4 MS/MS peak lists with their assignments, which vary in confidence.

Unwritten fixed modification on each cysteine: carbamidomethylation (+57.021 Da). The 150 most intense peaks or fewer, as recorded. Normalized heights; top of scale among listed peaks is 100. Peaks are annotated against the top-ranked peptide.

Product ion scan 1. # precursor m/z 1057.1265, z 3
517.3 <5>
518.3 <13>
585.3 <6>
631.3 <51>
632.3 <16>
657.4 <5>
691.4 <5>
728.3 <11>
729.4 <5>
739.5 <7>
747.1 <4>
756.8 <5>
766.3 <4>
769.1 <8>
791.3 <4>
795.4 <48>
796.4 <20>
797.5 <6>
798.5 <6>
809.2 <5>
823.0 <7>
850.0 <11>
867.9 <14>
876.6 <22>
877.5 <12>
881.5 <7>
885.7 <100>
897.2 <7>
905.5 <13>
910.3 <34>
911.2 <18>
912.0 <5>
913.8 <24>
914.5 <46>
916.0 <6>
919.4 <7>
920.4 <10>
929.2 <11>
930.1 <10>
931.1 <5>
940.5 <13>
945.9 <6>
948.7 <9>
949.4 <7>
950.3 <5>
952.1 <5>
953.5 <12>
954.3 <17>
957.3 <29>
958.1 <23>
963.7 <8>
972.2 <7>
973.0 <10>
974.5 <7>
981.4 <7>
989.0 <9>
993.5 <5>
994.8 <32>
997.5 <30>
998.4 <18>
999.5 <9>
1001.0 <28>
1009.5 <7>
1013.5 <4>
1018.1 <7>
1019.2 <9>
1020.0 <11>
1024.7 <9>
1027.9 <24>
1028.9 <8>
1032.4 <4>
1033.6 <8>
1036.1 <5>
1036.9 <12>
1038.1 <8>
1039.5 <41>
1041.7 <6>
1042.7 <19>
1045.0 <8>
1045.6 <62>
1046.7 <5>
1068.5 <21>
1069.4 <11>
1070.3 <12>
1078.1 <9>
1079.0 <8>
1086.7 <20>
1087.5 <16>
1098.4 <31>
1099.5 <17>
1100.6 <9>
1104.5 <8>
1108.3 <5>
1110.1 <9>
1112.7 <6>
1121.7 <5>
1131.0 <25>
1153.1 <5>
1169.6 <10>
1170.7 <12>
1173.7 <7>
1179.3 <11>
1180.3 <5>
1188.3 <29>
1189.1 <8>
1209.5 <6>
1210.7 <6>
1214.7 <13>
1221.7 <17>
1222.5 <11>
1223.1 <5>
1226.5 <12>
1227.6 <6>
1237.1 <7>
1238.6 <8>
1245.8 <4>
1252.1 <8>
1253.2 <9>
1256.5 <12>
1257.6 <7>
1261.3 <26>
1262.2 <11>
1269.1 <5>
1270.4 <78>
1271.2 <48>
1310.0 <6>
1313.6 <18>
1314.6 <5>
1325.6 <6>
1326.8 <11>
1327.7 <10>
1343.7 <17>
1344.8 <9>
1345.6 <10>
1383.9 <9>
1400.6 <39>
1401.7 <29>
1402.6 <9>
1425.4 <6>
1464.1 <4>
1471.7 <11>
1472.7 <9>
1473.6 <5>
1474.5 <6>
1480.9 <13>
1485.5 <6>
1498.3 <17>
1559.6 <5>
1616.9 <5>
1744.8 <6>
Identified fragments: nothing assigned
Likeliest peptide: no reliable match

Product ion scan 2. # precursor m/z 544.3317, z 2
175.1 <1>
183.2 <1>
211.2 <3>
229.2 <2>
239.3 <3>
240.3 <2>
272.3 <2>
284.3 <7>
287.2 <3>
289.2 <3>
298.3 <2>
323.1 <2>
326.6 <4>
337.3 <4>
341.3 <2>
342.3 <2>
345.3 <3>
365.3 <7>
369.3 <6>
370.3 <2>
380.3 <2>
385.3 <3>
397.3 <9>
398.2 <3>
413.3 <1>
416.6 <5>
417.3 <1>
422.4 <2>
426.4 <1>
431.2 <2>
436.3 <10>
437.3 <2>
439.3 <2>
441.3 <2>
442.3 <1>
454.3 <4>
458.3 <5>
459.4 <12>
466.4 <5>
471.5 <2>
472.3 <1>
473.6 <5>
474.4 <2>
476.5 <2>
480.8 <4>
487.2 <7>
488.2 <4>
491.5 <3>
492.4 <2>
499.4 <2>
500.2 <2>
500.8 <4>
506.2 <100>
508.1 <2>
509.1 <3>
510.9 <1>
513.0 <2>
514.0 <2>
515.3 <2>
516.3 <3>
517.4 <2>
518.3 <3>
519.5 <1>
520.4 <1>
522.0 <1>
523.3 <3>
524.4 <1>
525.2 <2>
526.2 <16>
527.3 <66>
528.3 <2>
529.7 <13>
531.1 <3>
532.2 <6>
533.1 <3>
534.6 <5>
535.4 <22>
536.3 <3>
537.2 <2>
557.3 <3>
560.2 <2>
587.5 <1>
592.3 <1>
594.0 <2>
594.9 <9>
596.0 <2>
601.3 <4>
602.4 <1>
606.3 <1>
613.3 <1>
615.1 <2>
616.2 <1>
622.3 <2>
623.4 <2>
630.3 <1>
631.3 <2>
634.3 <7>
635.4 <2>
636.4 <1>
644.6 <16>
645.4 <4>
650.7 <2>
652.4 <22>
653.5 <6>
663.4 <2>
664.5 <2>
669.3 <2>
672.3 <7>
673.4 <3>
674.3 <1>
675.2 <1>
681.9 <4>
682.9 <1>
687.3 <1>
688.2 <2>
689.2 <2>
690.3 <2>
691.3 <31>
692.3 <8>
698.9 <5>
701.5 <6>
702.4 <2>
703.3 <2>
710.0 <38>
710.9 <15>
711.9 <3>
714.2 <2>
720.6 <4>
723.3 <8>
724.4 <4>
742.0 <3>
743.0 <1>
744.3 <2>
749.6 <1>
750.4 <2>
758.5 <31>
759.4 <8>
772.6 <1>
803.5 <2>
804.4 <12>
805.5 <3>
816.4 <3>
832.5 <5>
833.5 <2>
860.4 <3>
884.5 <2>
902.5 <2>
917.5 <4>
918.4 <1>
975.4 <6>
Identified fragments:
* 487.2 = y5
* 634.3 = y6
* 691.3 = y7
* 804.4 = y8
* 917.5 = y9
* 459.4 = y9 2+
* 397.3 = b4
* 454.3 = b5
* 601.3 = b6
* 436.3 = b5-H2O
* 369.3 = a4
* 535.4 = prec-H2O 2+
* 398.2 = b4 iso1
* 437.3 = b5-H2O iso1
* 602.4 = b6 iso1
* 635.4 = y6 iso1
* 692.3 = y7 iso1
* 805.5 = y8 iso1
* 918.4 = y9 iso1
Likeliest peptide: VALIGFPSVGK [0.40]

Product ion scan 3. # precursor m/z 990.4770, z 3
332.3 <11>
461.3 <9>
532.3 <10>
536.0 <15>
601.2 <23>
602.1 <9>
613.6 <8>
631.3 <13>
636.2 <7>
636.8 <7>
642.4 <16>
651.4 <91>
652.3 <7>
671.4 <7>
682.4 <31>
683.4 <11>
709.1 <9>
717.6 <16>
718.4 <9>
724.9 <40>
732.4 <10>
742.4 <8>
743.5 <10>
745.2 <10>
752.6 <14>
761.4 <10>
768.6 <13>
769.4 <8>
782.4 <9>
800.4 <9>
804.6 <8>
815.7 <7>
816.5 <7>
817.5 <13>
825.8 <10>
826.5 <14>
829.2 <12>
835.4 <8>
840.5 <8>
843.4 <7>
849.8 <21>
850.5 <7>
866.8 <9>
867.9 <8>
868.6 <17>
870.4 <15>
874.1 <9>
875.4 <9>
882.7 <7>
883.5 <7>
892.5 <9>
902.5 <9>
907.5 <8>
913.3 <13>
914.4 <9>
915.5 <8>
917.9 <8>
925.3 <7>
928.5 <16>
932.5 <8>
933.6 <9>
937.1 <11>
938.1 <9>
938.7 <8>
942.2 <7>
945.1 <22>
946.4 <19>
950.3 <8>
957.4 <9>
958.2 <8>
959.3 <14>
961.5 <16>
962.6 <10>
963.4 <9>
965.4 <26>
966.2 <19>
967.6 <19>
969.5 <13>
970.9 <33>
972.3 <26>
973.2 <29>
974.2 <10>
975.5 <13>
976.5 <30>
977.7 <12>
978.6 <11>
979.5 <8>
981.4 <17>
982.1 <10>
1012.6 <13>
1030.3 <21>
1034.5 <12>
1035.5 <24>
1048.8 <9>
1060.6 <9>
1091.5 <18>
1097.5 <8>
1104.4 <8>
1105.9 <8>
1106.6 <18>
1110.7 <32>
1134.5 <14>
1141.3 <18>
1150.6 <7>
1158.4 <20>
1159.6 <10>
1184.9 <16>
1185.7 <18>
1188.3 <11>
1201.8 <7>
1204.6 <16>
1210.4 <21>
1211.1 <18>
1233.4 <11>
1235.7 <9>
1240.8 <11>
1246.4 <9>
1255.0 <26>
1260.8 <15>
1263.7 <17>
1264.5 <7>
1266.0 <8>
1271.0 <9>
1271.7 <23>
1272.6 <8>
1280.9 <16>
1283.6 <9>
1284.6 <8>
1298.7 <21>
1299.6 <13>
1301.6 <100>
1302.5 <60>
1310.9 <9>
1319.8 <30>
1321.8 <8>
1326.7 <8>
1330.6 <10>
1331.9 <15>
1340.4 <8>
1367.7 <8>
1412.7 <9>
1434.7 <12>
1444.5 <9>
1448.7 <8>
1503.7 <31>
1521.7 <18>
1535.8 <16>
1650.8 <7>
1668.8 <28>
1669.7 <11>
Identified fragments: nothing assigned
Likeliest peptide: unknown

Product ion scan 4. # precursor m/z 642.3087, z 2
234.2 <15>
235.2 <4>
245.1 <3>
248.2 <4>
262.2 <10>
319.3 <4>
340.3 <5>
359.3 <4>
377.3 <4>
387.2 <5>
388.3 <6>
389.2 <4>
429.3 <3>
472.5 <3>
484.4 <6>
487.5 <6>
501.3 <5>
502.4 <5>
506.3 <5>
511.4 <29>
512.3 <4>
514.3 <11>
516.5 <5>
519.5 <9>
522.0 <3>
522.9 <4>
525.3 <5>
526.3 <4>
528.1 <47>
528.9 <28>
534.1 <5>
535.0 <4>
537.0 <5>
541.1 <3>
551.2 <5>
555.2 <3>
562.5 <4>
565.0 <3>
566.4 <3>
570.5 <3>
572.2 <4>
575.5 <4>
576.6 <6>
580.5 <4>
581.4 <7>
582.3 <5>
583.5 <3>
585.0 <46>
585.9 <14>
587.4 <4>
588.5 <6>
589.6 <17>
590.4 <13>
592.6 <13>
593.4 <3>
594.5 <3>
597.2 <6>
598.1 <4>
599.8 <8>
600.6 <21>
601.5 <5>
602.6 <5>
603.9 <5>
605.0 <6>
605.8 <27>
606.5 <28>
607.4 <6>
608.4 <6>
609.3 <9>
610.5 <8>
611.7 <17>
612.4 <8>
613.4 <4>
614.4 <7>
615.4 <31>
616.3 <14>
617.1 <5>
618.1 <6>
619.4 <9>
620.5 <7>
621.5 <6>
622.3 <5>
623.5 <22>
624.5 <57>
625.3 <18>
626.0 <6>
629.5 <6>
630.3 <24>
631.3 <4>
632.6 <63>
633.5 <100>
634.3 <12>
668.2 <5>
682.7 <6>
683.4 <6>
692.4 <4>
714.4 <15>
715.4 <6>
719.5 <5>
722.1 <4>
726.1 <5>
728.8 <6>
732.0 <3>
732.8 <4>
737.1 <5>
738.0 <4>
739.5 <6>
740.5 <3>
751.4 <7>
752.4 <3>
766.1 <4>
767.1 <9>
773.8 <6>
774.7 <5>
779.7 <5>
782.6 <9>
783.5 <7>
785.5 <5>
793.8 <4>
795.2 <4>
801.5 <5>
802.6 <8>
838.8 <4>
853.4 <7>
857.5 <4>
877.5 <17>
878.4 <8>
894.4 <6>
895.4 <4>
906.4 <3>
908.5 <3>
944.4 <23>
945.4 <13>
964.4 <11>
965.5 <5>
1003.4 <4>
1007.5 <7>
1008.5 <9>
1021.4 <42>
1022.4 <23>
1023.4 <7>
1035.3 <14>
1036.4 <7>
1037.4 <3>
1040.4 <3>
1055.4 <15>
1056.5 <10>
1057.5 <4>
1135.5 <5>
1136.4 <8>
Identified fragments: nothing assigned
Likeliest peptide: unknown

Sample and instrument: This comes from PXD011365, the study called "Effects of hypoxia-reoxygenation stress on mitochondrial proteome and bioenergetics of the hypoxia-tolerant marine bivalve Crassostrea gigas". Taxonomy: Magallana gigas. Proteins were proteolysed with trypsin. Fragments were measured at unit resolution, so match them within 0.5 m/z.